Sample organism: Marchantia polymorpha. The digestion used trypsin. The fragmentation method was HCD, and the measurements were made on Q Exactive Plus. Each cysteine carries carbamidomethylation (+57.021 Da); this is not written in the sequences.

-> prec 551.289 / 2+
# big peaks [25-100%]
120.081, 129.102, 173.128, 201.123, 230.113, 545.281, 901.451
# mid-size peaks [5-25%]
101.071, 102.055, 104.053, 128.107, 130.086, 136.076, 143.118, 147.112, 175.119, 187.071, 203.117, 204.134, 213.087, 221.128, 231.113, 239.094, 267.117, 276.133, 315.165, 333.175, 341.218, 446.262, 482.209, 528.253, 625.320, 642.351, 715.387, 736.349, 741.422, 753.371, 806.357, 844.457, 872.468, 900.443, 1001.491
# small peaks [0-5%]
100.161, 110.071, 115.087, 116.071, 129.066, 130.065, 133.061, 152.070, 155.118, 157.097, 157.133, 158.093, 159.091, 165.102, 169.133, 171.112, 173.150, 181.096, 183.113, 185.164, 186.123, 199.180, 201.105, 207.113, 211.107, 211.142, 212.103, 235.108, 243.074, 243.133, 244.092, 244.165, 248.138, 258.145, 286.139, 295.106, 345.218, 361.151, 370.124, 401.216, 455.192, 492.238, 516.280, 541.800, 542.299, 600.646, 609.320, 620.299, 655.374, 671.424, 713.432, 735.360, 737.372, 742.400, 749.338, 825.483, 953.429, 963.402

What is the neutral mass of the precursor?
1100.563 Da, i.e. (m/z − 1.00728) × 2.

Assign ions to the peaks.
* 175.119 = y1
* 545.281 = y4
* 715.387 = y6
* 901.451 = y8
* 201.123 = b2
* 258.145 = b3
* 158.093 = y1-NH3
* 528.253 = y4-NH3
* 183.113 = b2-H2O
* 173.128 = a2
* 244.092 = internal-GEG
* 286.139 = internal-VGE
* 102.055 = Imm-E
* 159.091 = Imm-W

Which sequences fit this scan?
- TVGEGLPSWR, probability 95%

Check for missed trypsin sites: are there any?
There are none.

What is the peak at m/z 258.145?
The annotation at m/z 258.145 is b3, which stands for the first 3 residues (TVG), charge 1+.

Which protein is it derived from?
Uncharacterized protein (AXG93_399s1250, A0A176WL04), residues 396 to 405.